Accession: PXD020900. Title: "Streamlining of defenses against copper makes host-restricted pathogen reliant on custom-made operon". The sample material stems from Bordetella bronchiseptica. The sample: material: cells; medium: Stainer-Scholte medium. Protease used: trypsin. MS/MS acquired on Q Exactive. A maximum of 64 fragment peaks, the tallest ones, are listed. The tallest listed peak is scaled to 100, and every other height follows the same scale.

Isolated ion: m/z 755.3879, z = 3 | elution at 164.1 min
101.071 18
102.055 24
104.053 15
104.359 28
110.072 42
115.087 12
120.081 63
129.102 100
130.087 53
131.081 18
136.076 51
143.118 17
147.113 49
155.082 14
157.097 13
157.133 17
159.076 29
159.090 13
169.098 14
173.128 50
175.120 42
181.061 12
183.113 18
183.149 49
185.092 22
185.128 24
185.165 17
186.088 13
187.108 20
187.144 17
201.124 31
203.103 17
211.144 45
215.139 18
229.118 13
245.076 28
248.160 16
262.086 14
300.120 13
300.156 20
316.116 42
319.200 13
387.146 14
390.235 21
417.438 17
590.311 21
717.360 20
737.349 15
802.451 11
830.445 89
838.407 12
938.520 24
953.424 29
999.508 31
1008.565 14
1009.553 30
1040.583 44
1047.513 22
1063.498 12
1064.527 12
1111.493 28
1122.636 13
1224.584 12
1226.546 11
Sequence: KMLAESGLPIISADTM[+15.9949]AEAATK
Probability correct: 99%
Chemical formula: C96H166N24O34S2
Matched intensity: 35%
Source protein: Succinate--CoA ligase [ADP-forming] subunit beta (sucC, Q7WKM5)
Measured neutral mass: 2263.142 Da
Assignments: imm(E) = 102.055 | imm(M) = 104.053 | y1-H2O = 129.102 | y1-NH3 = 130.087 | y1 = 147.113 | y4-NH3²⁺ = 187.108 | y2 = 248.160 | y3 = 319.200 | y4 = 390.235 | y6 = 590.311 | b7 = 717.360 | y7 = 737.349 | a8 = 802.451 | b8 = 830.445 | y9 = 953.424 | b10 = 1040.583 | y11 = 1111.493 | y12 = 1224.584